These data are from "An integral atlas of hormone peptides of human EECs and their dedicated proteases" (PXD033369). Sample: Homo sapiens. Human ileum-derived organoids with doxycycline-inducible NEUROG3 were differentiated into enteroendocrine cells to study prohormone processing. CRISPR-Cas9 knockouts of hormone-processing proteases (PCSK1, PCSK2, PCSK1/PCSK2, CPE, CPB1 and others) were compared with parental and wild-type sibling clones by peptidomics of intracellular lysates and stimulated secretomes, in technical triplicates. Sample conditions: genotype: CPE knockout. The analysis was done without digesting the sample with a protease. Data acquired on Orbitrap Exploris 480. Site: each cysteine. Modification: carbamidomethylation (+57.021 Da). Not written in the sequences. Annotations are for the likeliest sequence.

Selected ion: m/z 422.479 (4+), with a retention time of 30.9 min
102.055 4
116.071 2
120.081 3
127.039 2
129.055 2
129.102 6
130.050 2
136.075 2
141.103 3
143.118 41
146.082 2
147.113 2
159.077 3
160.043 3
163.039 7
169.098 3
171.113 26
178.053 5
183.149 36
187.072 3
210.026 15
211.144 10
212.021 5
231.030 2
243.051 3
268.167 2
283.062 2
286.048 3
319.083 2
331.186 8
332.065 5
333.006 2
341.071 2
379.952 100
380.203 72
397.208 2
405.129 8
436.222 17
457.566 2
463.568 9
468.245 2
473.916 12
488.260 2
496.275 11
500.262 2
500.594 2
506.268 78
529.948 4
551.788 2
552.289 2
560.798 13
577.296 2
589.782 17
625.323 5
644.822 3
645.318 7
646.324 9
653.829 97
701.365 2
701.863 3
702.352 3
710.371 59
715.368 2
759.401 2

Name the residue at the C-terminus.
Lysine, K.

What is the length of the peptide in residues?
Residue count: 15.

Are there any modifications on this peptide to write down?
None to report.

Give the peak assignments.
102.055 [imm(E)]; 120.081 [imm(F)]; 129.102 [y1-18]; 141.103 [int(AP-28)]; 143.118 [a2]; 147.113 [y1]; 159.077 [int(GE-28)]; 169.098 [int(AP)]; 171.113 [b2]; 183.149 [int(PL-28)]; 187.072 [int(GE)]; 211.144 [int(PL)]; 268.167 [b3]; 331.186 [y8^3+]; 379.952 [y13^4+]; 380.203 [y13^4+ iso1]; 397.208 [int(PLGE)]; 436.222 [y11^3+]; 473.916 [y12^3+]; 496.275 [y8^2+]; 500.262 [b9^2+]; 506.268 [y13^3+]; 529.948 [y14^3+]; 551.788 [y9-18^2+]; 552.289 [y9-17^2+]; 560.798 [y9^2+]; 625.323 [y10^2+]; 644.822 [y11-18^2+]; 645.318 [y11-17^2+]; 653.829 [y11^2+]; 701.365 [y12-18^2+]; 701.863 [y12-17^2+]; 710.371 [y12^2+]

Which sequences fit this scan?
VAPLGEEFREGARQK (confidence 99%)